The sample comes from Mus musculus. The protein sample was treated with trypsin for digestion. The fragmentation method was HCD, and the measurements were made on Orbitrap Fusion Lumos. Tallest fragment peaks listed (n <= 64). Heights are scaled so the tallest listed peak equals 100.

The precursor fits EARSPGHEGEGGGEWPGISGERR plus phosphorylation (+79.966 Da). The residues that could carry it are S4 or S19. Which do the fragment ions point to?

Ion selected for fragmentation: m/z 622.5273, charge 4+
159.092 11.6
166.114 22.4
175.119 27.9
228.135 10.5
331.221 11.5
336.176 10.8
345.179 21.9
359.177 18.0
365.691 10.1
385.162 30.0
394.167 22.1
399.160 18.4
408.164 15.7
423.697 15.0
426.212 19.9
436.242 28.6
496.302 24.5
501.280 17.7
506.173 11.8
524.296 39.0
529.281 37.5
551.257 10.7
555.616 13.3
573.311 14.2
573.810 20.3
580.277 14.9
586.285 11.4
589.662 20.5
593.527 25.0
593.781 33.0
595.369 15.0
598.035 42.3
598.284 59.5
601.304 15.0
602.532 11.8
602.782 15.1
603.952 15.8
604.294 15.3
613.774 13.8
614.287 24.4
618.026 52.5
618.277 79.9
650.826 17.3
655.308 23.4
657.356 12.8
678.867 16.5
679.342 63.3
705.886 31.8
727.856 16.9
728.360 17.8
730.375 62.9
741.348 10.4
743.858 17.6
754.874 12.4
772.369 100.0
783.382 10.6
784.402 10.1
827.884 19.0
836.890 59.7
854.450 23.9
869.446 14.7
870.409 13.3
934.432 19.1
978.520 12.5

The answer is S4, corresponding to EARS(ph)PGHEGEGGGEWPGISGERR. S4 fits y13^2 at 679.342, y15^2 at 772.369 and y16^2 at 836.890; the alternative, S19, fails to.

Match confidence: 99%
Fragment assignments: 159.092 [imm(W)], 166.114 [y2^2], 175.119 [y1], 331.221 [y2], 359.177 [b7-H3PO4^2], 399.160 [b7-H2O^2], 408.164 [b7^2], 423.697 [b8-H3PO4^2], 426.212 [b4-H3PO4], 436.242 [y8^2], 506.173 [b4-H2O], 529.281 [y9^2], 598.035 [prec-H3PO4^4], 598.284 [prec-H3PO4^4 iso1], 603.952 [y17^3], 618.026 [prec-H2O^4], 618.277 [prec-NH3^4], 650.826 [y12^2], 655.308 [y19^3], 679.342 [y13^2], 743.858 [y14^2], 772.369 [y15^2], 827.884 [y16-H2O^2], 836.890 [y16^2], 854.450 [y8-NH3]